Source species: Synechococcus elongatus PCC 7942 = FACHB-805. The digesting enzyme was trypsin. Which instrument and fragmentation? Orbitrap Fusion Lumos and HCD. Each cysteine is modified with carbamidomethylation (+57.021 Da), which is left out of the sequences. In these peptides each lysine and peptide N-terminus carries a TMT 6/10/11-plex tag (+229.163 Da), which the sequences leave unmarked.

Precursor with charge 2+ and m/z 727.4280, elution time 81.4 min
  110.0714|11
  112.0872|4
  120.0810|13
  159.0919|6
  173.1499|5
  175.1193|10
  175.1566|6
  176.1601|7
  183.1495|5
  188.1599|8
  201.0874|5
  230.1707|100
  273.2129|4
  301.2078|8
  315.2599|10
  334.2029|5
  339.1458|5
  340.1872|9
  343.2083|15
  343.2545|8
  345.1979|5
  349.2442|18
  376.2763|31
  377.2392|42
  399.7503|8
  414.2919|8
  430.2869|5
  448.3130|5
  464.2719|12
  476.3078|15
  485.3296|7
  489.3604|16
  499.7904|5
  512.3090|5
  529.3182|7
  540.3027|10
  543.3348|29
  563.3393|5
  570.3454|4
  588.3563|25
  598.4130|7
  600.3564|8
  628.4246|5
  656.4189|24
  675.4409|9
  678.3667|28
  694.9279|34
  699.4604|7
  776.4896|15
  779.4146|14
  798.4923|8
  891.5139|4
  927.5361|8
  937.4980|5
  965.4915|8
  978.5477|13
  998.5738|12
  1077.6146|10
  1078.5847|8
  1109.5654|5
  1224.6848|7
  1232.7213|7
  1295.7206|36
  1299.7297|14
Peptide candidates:
* FVSDTWLK, near certain
Mods: only the fixed ones | Chemical formula: C64[13C]8H110N12[15N]2O17 | Calculated mass: 1452.8382 Da | Error: +2.2 ppm | Intensity explained: 46% | Precursor neutral mass: 1452.841 Da
Explained peaks:
- y1, 376.2763
- y2, 489.3604
- y3, 675.4409
- y4, 776.4896
- y5, 891.5139
- y6, 978.5477
- y7, 1077.6146
- b1, 377.2392
- b2, 476.3078
- b3, 563.3393
- b4, 678.3667
- b5, 779.4146
- b6, 965.4915
- b7, 1078.5847
- a1, 349.2442
- a2, 448.3130
- a6, 937.4980
- imm F, 120.0810
- imm W, 159.0919
- intact tag, 230.1707